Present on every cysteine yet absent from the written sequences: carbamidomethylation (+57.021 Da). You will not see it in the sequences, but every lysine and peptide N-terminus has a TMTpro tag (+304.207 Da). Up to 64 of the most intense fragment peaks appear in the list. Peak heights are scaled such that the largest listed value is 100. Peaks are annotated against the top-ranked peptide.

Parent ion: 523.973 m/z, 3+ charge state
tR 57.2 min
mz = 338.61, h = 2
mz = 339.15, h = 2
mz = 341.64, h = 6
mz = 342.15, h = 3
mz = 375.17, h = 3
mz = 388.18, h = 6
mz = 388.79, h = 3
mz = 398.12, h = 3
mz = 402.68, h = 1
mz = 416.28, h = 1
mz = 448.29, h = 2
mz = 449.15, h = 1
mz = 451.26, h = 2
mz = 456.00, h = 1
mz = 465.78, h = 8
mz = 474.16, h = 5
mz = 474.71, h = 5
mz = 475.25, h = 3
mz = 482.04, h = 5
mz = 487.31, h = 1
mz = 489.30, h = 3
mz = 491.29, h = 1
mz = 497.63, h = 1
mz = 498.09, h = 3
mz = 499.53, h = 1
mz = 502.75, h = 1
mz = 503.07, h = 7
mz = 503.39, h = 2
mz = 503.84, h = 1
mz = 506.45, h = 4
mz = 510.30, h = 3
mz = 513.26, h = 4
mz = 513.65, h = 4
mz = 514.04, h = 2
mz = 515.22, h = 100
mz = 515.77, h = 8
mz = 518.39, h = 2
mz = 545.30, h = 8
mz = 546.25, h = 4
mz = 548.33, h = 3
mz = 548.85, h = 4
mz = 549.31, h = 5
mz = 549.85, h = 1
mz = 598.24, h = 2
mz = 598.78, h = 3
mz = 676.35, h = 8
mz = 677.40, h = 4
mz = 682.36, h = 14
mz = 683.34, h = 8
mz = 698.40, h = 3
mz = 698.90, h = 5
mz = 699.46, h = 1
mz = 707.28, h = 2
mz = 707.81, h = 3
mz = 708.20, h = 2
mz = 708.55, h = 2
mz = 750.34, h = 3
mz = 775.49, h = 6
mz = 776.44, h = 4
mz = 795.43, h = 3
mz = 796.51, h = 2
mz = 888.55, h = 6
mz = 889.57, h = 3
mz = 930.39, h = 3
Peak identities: 375.17 y3 +AER, 545.30 y5 +AV, 682.36 y6 +H, 795.43 y7 +L, 548.33 b3 +SGV, 676.35 b4 +Q, 775.49 b5 +V, 888.55 b6 +L, 513.26 b7++ +H, 548.85 b8++ +A, 698.40 b11++ +VAE, 677.40 b4 isotope, 683.34 y6 isotope, 889.57 b6 isotope
First choice: SGVQVLHAVAER
Confidence in the match: very high
Close rivals: none
Elemental formula: C62[13C]7H117N19[15N]2O20 | Cleavages seen: 8 of 11 | Protein match: Isochorismatase (KY5_1085c, A0A291Q3K7) | Stretches of unproven order: S1-V3, A10-E11

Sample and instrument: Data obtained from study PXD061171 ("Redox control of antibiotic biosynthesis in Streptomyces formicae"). The sample originates from Streptomyces formicae. Sample details: material: whole-cell biomass; medium: SFM agar; time: 5 days growth. Digestion enzyme: trypsin. Peptides were fragmented with CID and the spectra were recorded on Orbitrap Eclipse. Fragment masses are of low resolution, good to about 0.5 m/z.